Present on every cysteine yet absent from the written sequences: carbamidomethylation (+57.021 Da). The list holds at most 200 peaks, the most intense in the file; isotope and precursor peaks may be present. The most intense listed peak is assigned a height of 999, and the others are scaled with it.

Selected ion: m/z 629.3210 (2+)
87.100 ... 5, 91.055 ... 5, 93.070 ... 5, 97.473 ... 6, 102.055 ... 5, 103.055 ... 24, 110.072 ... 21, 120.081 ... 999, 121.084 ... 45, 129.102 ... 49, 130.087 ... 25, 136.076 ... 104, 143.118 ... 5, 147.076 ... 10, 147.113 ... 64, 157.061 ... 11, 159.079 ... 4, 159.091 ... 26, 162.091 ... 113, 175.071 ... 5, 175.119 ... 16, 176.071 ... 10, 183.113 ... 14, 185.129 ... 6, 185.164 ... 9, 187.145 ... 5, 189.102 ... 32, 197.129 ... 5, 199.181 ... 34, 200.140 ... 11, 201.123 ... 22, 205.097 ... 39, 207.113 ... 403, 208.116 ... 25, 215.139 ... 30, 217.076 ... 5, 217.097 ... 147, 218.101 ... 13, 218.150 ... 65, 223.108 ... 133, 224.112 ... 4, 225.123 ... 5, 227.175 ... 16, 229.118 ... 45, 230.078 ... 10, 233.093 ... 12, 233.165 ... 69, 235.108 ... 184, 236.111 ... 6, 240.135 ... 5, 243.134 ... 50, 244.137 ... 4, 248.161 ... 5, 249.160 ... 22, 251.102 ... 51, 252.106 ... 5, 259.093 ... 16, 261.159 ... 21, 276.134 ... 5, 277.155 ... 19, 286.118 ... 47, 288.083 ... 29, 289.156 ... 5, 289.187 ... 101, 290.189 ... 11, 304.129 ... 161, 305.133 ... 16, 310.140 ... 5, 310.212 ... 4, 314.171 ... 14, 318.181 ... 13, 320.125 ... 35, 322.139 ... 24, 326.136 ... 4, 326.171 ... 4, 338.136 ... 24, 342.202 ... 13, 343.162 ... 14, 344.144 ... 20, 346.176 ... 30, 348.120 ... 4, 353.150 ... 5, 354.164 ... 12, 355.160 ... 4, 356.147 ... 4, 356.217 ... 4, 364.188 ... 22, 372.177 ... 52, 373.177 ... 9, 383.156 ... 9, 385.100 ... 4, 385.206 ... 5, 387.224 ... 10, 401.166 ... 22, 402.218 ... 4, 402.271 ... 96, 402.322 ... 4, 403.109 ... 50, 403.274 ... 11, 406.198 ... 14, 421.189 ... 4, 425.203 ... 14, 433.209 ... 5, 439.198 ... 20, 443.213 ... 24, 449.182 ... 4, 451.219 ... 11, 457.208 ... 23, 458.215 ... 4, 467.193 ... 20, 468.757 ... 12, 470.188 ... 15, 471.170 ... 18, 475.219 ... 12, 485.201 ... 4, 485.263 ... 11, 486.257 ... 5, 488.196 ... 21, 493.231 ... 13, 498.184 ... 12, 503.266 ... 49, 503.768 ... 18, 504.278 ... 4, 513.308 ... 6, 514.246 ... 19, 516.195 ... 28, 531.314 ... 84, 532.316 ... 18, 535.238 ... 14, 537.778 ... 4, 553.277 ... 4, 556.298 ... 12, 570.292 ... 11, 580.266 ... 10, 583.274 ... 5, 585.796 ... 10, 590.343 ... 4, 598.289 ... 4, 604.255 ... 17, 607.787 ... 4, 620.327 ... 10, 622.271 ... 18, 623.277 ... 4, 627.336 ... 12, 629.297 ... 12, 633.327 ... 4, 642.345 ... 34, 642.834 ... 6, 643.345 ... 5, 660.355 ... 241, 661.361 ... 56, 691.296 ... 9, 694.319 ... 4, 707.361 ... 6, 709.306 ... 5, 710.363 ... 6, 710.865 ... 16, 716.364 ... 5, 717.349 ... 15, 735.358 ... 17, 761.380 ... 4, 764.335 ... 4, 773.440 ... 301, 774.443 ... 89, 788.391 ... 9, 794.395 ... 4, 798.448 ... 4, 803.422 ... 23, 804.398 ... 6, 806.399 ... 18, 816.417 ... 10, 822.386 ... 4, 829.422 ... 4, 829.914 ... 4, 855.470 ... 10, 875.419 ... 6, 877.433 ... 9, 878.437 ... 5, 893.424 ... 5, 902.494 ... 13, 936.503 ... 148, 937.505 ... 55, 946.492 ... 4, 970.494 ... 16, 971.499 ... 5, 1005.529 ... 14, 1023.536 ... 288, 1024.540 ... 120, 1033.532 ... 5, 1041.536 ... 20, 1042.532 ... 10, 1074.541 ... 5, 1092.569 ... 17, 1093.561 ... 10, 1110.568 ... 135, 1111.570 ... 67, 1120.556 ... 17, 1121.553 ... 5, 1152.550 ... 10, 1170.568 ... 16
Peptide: FSSYLEELAAK [99%]
PTMs: none
Matched intensity: 77%
Bonds covered: 10 of 10
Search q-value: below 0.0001
Neutral mass: 1256.627 Da
Fragment assignments: 102.055 -> imm(E), 120.081 -> imm(F), 121.084 -> imm(F) M+1, 129.102 -> y1-H2O, 130.087 -> y1-NH3, 136.076 -> imm(Y), 147.076 -> internal SS-CO, 147.113 -> y1, 157.061 -> internal SS-H2O, 175.071 -> internal SS, 185.129 -> internal LA, 200.140 -> y2-H2O, 201.123 -> y2-NH3, 207.113 -> a2, 208.116 -> a2 M+1, 215.139 -> internal LE-CO, 217.097 -> b2-H2O, 218.101 -> b2-H2O M+1, 218.150 -> y2, 223.108 -> internal SY-CO, 224.112 -> internal SY-CO M+1, 225.123 -> internal LE-H2O, 233.093 -> internal SY-H2O, 235.108 -> b2, 236.111 -> b2 M+1, 243.134 -> internal LE, 244.137 -> internal LE M+1, 249.160 -> internal YL-CO, 251.102 -> internal SY, 252.106 -> internal SY M+1, 259.093 -> internal EE, 277.155 -> internal YL, 289.187 -> y3, 290.189 -> y3 M+1, 304.129 -> b3-H2O, 305.133 -> b3-H2O M+1, 314.171 -> internal ELA, 320.125 -> internal SSY-H2O, 322.139 -> b3, 338.136 -> internal SSY, 346.176 -> internal SYL-H2O, 354.164 -> internal LEE-H2O, 364.188 -> internal SYL, 372.177 -> internal LEE, 373.177 -> internal LEE M+1, 385.206 -> internal ELAA, 387.224 -> y7^2, 402.271 -> y4, 403.274 -> y4 M+1, 406.198 -> internal YLE, 443.213 -> internal EELA, 451.219 -> internal SSYL, 457.208 -> a4, 458.215 -> a4 M+1, 467.193 -> b4-H2O, 468.757 -> y8^2, 485.201 -> b4, 485.263 -> internal LEEL, 493.231 -> internal SYLE, 503.266 -> y9-H2O^2, 503.768 -> y9-H2O^2 M+1, 513.308 -> y5-H2O, 531.314 -> y5, 532.316 -> y5 M+1, 535.238 -> internal YLEE, 570.292 -> a5, 598.289 -> b5, 642.345 -> y6-H2O, 643.345 -> y6-H2O M+1, 660.355 -> y6, 661.361 -> y6 M+1, 773.440 -> y7, 774.443 -> y7 M+1, 936.503 -> y8, 937.505 -> y8 M+1, 1005.529 -> y9-H2O, 1023.536 -> y9, 1024.540 -> y9 M+1, 1110.568 -> y10, 1111.570 -> y10 M+1

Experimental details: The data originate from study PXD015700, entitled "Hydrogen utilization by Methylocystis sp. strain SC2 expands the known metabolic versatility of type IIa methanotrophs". Source organism: Methylocystis hydrogenophila. Conditions of this sample: strain: SC2; material: cells. The protease here was trypsin. Run on Q Exactive.